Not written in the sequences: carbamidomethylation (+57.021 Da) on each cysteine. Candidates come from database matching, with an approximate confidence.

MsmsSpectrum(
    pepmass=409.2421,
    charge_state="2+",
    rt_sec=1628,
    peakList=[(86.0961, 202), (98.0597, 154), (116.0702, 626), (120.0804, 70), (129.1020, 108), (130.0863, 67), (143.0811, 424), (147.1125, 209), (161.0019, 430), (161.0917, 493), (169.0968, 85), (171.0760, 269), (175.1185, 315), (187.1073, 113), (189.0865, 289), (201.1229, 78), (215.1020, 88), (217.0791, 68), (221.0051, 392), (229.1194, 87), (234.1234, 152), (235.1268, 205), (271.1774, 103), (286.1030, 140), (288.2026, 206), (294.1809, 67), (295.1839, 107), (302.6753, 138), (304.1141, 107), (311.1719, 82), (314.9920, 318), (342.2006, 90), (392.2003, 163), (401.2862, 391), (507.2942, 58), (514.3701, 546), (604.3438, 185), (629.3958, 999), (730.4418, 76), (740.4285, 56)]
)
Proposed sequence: STDLLIR [98%]
Calculated mass: 816.4705 Da
Mass error: -1.1 ppm
Share of listed intensity explained: 50%
Backbone bonds with an ion: 6 of 6
Peak identities: 86.10 -> immonium L/I; 161.09 -> a2; 171.08 -> b2-H2O; 175.12 -> y1; 189.09 -> b2; 201.12 -> int(DL-CO); 229.12 -> int(DL); 271.18 -> y2-NH3; 286.10 -> b3-H2O; 288.20 -> y2; 304.11 -> b3; 342.20 -> int(DLL); 401.29 -> y3; 514.37 -> y4; 629.40 -> y5; 730.44 -> y6

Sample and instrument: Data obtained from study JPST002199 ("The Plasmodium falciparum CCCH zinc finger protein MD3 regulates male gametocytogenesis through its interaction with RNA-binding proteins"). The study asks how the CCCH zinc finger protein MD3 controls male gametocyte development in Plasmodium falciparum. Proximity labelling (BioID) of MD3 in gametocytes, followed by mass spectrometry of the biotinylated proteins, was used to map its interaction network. Sample conditions: organism: Plasmodium falciparum. Proteins were digested with trypsin. Fragmentation was carried out by HCD.